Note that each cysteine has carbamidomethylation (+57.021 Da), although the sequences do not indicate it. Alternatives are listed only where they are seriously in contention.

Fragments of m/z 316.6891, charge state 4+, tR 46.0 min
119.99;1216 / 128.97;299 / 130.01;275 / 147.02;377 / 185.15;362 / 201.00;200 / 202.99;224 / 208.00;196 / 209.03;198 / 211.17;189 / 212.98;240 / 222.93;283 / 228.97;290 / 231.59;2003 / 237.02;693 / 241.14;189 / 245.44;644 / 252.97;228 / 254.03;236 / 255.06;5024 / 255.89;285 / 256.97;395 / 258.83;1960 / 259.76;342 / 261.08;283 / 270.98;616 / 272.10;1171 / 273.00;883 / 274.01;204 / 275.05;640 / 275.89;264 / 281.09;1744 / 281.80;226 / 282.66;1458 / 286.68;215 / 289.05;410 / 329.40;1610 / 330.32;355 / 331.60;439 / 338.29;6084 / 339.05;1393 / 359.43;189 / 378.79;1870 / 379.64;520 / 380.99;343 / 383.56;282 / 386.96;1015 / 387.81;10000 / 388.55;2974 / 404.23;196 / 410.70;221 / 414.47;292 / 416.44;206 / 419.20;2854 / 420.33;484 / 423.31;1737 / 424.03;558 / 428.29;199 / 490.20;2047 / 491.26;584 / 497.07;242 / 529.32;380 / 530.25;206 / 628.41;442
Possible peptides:
1) DRFAVMRLKK (prob. 0.99)
Molecular formula: C56H98N18O13S | Explained intensity: 57% | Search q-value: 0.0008 | Species: Schizosaccharomyces pombe | Specificity: one end was not made by the enzyme
Identified fragments: 119.99 [immonium F] | 147.02 [y1] | 255.06 [b2-NH3] | 258.83 [y6^3] | 272.10 [b2] | 275.05 [y2] | 282.66 [y7^3] | 338.29 [y5^2] | 387.81 [y6^2] | 419.20 [b3] | 420.33 [b3 iso1] | 423.31 [y7^2] | 490.20 [b4] | 491.26 [b4 iso1]

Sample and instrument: Material from Schizosaccharomyces pombe OY26 was analysed. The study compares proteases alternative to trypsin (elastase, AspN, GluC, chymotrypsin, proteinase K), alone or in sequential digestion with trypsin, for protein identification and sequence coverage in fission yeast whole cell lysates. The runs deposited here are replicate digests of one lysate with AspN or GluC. The sample: strain: oy26; material: whole cell lysate; extract: in-gel digest with AspN. The protein sample was treated with Asp-N for digestion. The peptide ions were fragmented by CID; the mass spectrometer was LTQ Orbitrap Elite. Fragment m/z values are accurate only to about 0.5.